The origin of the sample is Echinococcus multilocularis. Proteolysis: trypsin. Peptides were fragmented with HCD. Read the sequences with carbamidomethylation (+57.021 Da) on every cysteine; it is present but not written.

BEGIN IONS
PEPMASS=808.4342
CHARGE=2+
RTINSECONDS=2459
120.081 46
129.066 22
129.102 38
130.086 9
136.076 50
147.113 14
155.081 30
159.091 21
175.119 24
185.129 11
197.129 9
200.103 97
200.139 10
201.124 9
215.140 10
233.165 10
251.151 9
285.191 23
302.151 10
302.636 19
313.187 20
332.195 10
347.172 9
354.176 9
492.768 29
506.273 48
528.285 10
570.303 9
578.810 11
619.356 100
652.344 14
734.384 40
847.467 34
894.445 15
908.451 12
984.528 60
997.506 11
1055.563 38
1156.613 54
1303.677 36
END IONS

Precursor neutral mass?
The expression (m/z − 1.00728) × 2 evaluates to 1614.854 Da.

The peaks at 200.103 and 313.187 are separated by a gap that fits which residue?
Observed difference: 113.084. Matching residue: leucine or isoleucine (L/I). Residue mass: 113.084.

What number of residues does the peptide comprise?
Peptide length = 15 residues.

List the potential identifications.
GAALFTAHLDLPFSR, near certain

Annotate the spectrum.
120.081 (imm(F)), 129.066 (b2), 175.119 (y1), 185.129 (int. AL), 200.103 (b3), 251.151 (int. HL), 285.191 (a4), 313.187 (b4), 332.195 (int. ALF), 492.768 (y8++), 506.273 (y4), 528.285 (y9++), 578.810 (y10++), 619.356 (y5), 652.344 (y11++), 734.384 (y6), 847.467 (y7), 984.528 (y8), 997.506 (b10), 1055.563 (y9), 1156.613 (y10), 1303.677 (y11)

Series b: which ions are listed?
b2, b3, b4 and b10.

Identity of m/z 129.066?
m/z 129.066 represents b2, namely the first 2 residues (GA), charge 1+.

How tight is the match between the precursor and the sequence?
The deviation from the calculated m/z of 808.4332 is +1.2 ppm.